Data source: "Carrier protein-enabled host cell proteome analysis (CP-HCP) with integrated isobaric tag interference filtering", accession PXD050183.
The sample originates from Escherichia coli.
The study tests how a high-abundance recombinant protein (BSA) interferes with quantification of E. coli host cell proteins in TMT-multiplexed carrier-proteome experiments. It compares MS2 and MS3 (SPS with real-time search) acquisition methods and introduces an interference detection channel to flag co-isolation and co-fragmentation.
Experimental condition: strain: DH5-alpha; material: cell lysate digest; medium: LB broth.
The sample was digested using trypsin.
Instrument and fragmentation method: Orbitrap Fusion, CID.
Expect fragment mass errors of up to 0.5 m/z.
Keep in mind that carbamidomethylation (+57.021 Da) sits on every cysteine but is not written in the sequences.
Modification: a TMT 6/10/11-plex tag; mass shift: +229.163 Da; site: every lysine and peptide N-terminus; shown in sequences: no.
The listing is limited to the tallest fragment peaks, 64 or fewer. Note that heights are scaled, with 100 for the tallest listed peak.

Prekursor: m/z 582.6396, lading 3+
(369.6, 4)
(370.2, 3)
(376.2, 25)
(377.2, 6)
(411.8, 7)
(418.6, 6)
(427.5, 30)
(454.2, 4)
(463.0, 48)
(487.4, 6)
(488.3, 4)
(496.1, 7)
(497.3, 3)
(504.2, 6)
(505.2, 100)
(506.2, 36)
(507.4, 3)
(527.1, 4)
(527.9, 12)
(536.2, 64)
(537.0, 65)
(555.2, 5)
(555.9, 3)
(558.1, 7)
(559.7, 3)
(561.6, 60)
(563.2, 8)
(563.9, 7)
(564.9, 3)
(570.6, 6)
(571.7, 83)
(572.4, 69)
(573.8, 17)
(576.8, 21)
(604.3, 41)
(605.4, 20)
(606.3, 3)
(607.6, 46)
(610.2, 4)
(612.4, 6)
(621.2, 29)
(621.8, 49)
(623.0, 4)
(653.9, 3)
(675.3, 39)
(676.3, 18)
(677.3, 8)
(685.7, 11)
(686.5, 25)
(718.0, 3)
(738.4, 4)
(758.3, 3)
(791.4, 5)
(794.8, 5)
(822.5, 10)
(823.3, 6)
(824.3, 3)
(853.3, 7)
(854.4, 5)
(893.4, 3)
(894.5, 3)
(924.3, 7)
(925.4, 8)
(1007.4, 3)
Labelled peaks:
376.2 y1
505.2 y2
604.3 y3
675.3 y4
822.5 y5
411.8 y5^2+
893.4 y6
610.2 b3
738.4 b4
853.3 b5
427.5 b5^2+
924.3 b6
463.0 b6^2+
536.2 b7^2+
571.7 b8^2+
621.2 b9^2+
563.2 b8-NH3^2+ or b8-H2O^2+
576.8 precursor-H2O^3+
377.2 y1 isotope
506.2 y2 isotope
605.4 y3 isotope
676.3 y4 isotope
823.3 y5 isotope
Best hit: EHNQDAM[Oxidation]AVEK 0.99
Chemical formula: C67[13C]8H122N18[15N]2O25S
Calculated mass: 1744.8820 Da
Error: +8.6 ppm
Protein match: Transaldolase A (talA, P0A869)
Position in protein: 283-293
Organism: Escherichia coli
Precursor neutral mass: 1744.897 Da
Termini: one end was not made by the enzyme
Stretches of unproven order: E1-N3